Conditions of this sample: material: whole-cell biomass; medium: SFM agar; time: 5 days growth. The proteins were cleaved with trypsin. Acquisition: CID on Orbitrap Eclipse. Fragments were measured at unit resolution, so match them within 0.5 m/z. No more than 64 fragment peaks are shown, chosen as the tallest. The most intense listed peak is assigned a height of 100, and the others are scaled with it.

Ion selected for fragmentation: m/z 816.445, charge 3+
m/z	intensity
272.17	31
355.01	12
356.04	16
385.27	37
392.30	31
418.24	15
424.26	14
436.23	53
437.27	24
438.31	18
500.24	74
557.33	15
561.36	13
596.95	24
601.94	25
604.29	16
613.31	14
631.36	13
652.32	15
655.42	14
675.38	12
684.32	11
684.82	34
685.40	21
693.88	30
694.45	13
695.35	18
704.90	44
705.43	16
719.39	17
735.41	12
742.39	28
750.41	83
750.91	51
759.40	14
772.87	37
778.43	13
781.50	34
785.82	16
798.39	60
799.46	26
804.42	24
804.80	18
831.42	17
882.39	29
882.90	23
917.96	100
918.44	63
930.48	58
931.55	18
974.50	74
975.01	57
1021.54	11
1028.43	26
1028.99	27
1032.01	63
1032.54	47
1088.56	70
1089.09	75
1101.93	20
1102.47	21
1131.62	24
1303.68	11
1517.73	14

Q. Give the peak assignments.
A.
272.17 → y2
385.27 → y3
500.24 → y4
613.31 → y5
684.32 → y6
831.42 → y7
930.48 → y8
604.29 → b2
719.39 → b3
1032.54 → b6
1131.62 → b7
601.94 → b8²⁺
1303.68 → b9
652.32 → b9²⁺
1517.73 → b11
759.40 → b11²⁺
882.39 → b13²⁺
917.96 → b14²⁺
974.50 → b15²⁺
1032.01 → b16²⁺
1088.56 → b17²⁺
693.88 → b10-H2O²⁺
750.41 → b11-H2O²⁺
931.55 → y8 M+1

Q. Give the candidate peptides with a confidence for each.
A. [TMTpro]-WIDPESVATTIVM[Oxidation]ALDLPR
Chance of being right: 0.99

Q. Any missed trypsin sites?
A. No missed cleavages.

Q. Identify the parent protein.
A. L-fuco-beta-pyranose dehydrogenase (KY5_5650, A0A291QGI6), residues 198 to 216.